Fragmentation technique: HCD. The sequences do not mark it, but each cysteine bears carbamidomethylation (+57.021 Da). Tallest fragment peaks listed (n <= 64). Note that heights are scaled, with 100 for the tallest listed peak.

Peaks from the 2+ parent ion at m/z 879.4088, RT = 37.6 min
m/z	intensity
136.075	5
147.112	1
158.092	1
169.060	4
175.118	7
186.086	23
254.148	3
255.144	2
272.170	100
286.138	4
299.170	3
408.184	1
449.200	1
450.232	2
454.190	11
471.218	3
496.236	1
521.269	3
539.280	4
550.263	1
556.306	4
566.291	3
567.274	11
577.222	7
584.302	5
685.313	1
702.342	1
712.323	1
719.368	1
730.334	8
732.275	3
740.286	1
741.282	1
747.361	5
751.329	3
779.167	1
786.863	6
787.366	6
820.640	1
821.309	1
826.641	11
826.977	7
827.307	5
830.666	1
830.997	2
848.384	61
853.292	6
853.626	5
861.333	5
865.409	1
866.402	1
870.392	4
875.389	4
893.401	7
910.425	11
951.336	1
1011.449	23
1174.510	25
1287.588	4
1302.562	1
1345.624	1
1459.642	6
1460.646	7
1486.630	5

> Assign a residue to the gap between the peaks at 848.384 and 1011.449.
Subtraction gives 163.065, which matches the residue mass of tyrosine (Y) (163.063).

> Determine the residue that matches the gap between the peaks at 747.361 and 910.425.
The two peaks differ by 163.064; this matches tyrosine (Y), residue mass 163.063.

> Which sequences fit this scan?
ANLN(deam)GIYYPGGSYDPR
Confidence: almost certain
Next best: none

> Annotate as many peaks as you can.
136.075: Imm-Y, 158.092: a2, 169.060: b2-17, 175.118: y1, 186.086: b2, 255.144: y2-17, 272.170: y2, 286.138: int. LN(deam)G, 299.170: b3, 449.200: int. N(deam)GIY, 454.190: b5-17, 471.218: b5, 550.263: y4, 556.306: a6, 566.291: b6-18, 567.274: b6-17, 577.222: int. PGGSYD, 584.302: b6, 719.368: a7, 747.361: b7, 751.329: y7, 786.863: y14(2+), 787.366: y14(2+) iso1, 848.384: y8, 870.392: p-18(2+), 893.401: b8-17, 910.425: b8, 1011.449: y9, 1174.510: y10, 1287.588: y11, 1459.642: y13, 1460.646: y13 iso1, 1486.630: b14

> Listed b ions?
b2, b3, b5, b6, b7, b8 and b14.